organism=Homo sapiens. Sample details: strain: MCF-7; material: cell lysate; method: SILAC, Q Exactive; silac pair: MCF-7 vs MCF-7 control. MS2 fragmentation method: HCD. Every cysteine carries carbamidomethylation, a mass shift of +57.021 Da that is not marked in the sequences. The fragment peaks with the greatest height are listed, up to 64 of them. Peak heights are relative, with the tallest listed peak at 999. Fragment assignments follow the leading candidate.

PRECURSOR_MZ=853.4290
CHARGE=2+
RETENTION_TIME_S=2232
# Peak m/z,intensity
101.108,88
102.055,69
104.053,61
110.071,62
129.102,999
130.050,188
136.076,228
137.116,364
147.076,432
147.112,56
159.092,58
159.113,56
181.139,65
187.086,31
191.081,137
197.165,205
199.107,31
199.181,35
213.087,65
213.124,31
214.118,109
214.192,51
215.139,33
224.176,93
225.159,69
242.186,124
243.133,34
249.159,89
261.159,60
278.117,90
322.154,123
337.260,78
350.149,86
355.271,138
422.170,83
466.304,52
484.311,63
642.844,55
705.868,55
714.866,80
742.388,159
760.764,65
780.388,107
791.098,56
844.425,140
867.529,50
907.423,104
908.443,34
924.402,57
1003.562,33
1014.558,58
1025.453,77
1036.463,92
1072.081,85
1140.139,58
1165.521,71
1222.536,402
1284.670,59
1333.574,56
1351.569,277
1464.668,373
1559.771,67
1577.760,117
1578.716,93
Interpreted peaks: 147.08 [y1] | 278.12 [y2] | 422.17 [y4] | 907.42 [y8] | 1036.46 [y9] | 1165.52 [y10] | 1222.54 [y11] | 1351.57 [y12] | 1464.67 [y13] | 1577.76 [y14] | 242.19 [b2] | 355.27 [b3] | 484.31 [b4] | 1284.67 [b11] | 642.84 [b11^2+] | 714.87 [b13^2+] | 1559.77 [b14] | 780.39 [b14^2+] | 130.05 [y1-NH3] | 1333.57 [y12-H2O] | 224.18 [b2-H2O] | 225.16 [b2-NH3] | 337.26 [b3-H2O] | 466.30 [b4-H2O] | 705.87 [b13-H2O^2+] | 101.11 [a1] | 214.19 [a2] | 844.43 [prec-H2O^2+] | 215.14 [int(LE-CO)] | 243.13 [int(LE)] | 102.06 [imm(E)] | 104.05 [imm(M)]
Peptide candidates:
- KLLEGEESRLESGMQ 99%
Elemental formula: C70H120N20O27S
Theoretical neutral mass: 1704.8352 Da
Matched intensity: 51%
Cleavages seen: 10 of 14
Taxon: Homo sapiens
Precursor neutral mass: 1704.843 Da
Residues the ladder does not order: S8-E11, S12-G13